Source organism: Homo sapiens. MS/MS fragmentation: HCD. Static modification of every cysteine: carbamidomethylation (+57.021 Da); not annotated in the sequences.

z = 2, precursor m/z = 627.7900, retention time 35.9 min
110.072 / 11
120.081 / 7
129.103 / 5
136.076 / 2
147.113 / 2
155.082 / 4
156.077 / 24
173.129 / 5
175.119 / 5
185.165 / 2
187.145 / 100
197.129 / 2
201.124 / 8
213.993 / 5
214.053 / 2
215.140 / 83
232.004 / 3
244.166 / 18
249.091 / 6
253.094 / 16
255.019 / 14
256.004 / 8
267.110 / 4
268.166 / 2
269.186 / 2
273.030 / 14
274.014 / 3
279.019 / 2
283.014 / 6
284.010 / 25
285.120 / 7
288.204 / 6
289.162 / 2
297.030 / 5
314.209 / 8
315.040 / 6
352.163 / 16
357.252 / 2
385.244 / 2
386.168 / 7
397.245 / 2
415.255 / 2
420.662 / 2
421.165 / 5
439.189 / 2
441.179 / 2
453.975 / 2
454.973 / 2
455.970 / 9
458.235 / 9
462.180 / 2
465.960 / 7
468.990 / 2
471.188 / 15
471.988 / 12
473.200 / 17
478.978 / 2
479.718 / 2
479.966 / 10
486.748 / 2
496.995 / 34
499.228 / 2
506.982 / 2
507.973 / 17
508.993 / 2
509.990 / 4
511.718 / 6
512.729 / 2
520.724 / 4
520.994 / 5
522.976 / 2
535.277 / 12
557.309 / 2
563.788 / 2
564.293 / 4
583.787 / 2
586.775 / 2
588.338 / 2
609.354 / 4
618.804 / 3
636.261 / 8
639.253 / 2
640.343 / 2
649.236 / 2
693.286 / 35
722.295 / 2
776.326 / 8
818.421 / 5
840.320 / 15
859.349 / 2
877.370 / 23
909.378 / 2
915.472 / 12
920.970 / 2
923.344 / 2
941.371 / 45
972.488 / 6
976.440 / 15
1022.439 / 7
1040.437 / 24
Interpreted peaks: 156.077 (y1 +H), 285.120 (y2 +E), 386.168 (y3 +T), 473.200 (y4 +S), 636.261 (y5 +Y), 693.286 (y6 +G), 840.320 (y7 +M[Oxidation]), 420.662 (y7(2+)), 941.371 (y8 +T), 471.188 (y8(2+)), 1040.437 (y9 +V), 520.724 (y9(2+)), 215.140 (b2 +TL), 314.209 (b3 +V), 415.255 (b4 +T), 267.110 (y2-18), 776.326 (y7-64), 877.370 (y8-64), 439.189 (y8-64(2+)), 462.180 (y8-18(2+)), 976.440 (y9-64), 511.718 (y9-18(2+)), 197.129 (b2-18), 397.245 (b4-18), 187.145 (a2), 173.129 (internal VT-28), 201.124 (internal VT), 249.091 (internal TM[Oxidation]), 110.072 (immonium H), 136.076 (immonium Y)
Proposed peptides:
1) TLVTM[Oxidation]GYSTEH (firm)
Chemical formula: C53H83N13O20S | Precursor mass error: +4.5 ppm | Matched intensity: 56% | Source protein: AP-1 complex subunit gamma-like 2 (AP1G2, O75843) | Protein positions: 226-236 | Taxon: Homo sapiens | Residues the ladder does not order: T1-L2